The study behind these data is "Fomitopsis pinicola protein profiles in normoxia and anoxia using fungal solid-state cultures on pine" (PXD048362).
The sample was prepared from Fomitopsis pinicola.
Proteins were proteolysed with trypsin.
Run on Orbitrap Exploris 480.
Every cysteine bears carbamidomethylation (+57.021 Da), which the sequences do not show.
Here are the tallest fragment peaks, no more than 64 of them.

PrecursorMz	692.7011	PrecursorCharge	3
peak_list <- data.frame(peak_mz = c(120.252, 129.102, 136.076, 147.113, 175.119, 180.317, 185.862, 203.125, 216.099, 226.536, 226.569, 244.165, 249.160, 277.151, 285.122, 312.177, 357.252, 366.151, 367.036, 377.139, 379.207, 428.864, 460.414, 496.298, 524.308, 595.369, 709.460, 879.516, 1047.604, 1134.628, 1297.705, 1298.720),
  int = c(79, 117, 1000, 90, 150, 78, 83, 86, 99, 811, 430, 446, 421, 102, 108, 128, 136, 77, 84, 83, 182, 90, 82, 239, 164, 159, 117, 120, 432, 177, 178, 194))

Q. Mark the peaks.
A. 136.076 is imm Y, 1047.604 is y10, 249.160 is a2, 496.298 is y4, 1297.705 is y12, 1134.628 is y11, 524.308 is y10^2, 595.369 is y5, 175.119 is y1, 312.177 is y2, 879.516 is y8, 277.151 is b2, 216.099 is int(NT)

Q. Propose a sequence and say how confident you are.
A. LYNTSTVYSPAGNLVAIHR, probability 0.99

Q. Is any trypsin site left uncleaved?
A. There are none.

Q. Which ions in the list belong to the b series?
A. b2.

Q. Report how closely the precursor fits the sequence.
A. The m/z should be 692.7006 in theory, so the error is +0.7 ppm.

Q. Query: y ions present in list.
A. y1, y2, y4, y5, y8, y10, y11 and y12.